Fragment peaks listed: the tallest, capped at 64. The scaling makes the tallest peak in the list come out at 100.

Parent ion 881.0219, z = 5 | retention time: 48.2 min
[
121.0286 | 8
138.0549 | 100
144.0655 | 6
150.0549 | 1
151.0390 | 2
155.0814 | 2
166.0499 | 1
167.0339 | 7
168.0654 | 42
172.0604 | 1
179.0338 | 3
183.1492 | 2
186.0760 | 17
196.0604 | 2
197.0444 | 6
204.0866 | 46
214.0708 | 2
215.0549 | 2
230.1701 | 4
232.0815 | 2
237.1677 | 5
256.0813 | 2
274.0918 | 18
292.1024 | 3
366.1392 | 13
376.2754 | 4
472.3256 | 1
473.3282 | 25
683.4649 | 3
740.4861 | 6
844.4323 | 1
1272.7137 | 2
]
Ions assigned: none made
Putative peptide: not identified
Neutral mass: 4400.073 Da

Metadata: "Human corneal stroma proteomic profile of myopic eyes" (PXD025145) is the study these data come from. The sample analysed here came from Homo sapiens. Cross-sectional case-control study comparing the corneal stroma proteome of eyes with low versus high myopia, using lenticules removed during small incision lenticule extraction surgery. Nine eyes per group were pooled into three mixtures per group, labelled with TMT and analysed together in one multiplex split into fractions; key proteins were validated by PRM. Sample conditions: run type: fraction series; material: corneal stroma tissue (surgical lenticule); clinical group: myopia; tmt channels: low myopia (3 pools) and high myopia (3 pools); fraction: fraction 8. Proteins were cut into peptides with trypsin. The instrument was Q Exactive, and the fragmentation method was HCD.